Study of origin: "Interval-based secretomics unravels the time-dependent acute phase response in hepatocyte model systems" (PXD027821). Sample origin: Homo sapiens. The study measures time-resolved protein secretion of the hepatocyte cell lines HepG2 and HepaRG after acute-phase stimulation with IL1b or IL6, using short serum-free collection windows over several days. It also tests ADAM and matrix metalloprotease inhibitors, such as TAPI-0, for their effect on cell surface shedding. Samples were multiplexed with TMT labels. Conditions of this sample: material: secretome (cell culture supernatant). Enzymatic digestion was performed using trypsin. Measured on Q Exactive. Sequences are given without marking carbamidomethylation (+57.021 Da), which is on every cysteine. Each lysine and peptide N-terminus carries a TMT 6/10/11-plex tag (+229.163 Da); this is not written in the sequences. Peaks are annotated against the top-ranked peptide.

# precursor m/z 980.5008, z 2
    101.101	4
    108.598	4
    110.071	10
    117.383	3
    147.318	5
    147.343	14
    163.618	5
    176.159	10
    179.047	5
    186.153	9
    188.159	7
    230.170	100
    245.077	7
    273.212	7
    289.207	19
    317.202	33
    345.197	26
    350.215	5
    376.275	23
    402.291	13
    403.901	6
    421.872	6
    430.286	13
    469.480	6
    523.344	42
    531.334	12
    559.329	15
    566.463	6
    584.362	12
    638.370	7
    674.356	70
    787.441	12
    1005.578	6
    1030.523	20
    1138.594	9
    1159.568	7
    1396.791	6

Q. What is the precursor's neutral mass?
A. Evaluating 2 × (m/z − 1.00728) gives 1958.987 Da.

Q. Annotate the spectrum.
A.
376.275 → y1 +K
523.344 → y2 +F
638.370 → y3 +D
317.202 → b1 +S
430.286 → b2 +L
559.329 → b3 +E
674.356 → b4 +D
787.441 → b5 +L
1030.523 → b7 +QD
1159.568 → b8 +E
289.207 → a1
402.291 → a2
531.334 → a3
245.077 → internal ED
230.170 → whole tag

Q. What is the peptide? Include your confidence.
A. SLEDLQDEYDFK, firm

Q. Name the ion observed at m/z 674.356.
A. For m/z 674.356, the assignment is b4: the first 4 residues (SLED), charge 1+.